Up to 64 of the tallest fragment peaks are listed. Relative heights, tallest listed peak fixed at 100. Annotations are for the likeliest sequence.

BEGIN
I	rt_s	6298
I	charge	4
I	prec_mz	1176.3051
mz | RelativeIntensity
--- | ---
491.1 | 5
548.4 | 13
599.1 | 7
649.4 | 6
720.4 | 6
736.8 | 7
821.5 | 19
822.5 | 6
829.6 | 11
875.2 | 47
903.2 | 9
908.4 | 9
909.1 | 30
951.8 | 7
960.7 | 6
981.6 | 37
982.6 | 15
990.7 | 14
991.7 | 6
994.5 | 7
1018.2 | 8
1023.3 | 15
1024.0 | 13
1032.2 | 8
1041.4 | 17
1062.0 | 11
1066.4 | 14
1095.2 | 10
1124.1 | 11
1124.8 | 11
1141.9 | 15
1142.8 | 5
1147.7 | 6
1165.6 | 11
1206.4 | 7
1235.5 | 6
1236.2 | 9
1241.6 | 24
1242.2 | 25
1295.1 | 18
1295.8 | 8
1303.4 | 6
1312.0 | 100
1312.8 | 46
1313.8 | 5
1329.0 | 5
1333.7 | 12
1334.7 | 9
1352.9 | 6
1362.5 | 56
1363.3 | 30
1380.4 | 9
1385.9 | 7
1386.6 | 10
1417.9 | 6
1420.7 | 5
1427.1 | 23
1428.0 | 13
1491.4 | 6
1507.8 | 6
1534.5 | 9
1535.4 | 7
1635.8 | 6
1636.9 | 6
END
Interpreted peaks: y3++ at 491.1, y2+ at 548.4, y5++ at 599.1, b3+ at 649.4, b4+ at 720.4, y7++ at 736.8, b5+ at 821.5, b5+ M+1 at 822.5, y9++ at 829.6, y17+++ at 875.2, y10++ at 903.2, y11++ at 960.7, b6+ at 981.6, b6+ M+1 at 982.6, b17++ at 990.7, y20+++ at 994.5, y12++ at 1018.2, y21+++ at 1023.3, b18-H2O++ at 1032.2, y24+++ at 1095.2, y25+++ at 1124.1, y14++ or y26-H2O+++ at 1141.9, b8+ at 1165.6, y15++ at 1206.4, y29+++ at 1241.6, y30+++ at 1295.1, y17++ at 1312.0, b10+ at 1333.7, y18++ at 1362.5, y19-H2O++ at 1417.9, b11+ at 1420.7, y19++ at 1427.1, b12+ at 1507.8, y21++ at 1534.5, b14+ at 1635.8, b14+ M+1 at 1636.9
Interpretation: [TMTpro]-SQEATC[Carbamidomethyl]PSPASSGASQETPNEC[Carbamidomethyl]SDDFGEFQSEK[TMTpro]PK[TMTpro] (confidence 99%)
PTMs: a TMTpro tag on the N-terminus, carbamidomethylation on C6, carbamidomethylation on C22, a TMTpro tag on K33 and a TMTpro tag on K35
Molecular formula: C178[13C]21H308N46[15N]6O74S2
Mass error: +0.2 ppm
Backbone bonds with an ion: 22 of 34
Protein match: Synergin gamma (SYNRG, Q9UMZ2)
Protein positions: 999-1033
Protein's organism: Homo sapiens
Observed mass: 4701.191 Da

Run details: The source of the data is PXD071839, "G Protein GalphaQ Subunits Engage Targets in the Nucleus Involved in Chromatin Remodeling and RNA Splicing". Species of origin: Homo sapiens. Experimental condition: strain: HEK293A; material: cells; extract: streptavidin pulldown of biotinylated proteins; multiplexed conditions: Galphaq(Q209L)-TurboID, Galphaq(wild type)-TurboID, TurboID-CaaX control. Digestion protease: trypsin. Precursors were fragmented using CID; instrument: Orbitrap Fusion. Fragment tolerance: 0.5 m/z.